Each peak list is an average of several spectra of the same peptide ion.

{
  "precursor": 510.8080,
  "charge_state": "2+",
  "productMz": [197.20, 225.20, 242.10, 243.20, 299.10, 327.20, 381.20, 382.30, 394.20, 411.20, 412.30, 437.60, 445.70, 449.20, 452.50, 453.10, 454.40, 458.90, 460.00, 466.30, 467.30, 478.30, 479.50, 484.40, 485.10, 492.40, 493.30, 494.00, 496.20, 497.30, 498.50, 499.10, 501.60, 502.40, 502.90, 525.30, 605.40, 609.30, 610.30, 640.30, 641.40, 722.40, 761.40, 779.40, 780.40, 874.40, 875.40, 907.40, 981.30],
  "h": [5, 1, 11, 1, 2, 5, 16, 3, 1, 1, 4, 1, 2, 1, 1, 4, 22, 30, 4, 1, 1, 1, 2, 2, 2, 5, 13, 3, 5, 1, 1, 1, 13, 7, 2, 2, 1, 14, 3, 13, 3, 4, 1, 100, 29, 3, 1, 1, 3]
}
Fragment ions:
y3	381.20
y4	496.20
y5	609.30
y6	722.40
y7	779.40
y8++	454.40
b2	242.10
b4	412.30
b5	525.30
b6	640.30
b8	874.40
prec-H2O++	501.60
y3 iso1	382.30
y4 iso1	497.30
y5 iso1	610.30
b6 iso1	641.40
y7 iso1	780.40
b8 iso1	875.40
Best hit: LKGILDSFK, probability 0.99
Formula: C48H81N11O13
Monoisotopic mass: 1019.6015 Da
Source protein: ATP synthase subunit alpha (atpA, P0ABB0)
Location: 500-508
Residues the ladder does not order: S7-F8

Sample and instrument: Sample from Escherichia coli. Fragmentation | CID. Fragment m/z values are accurate only to about 0.5.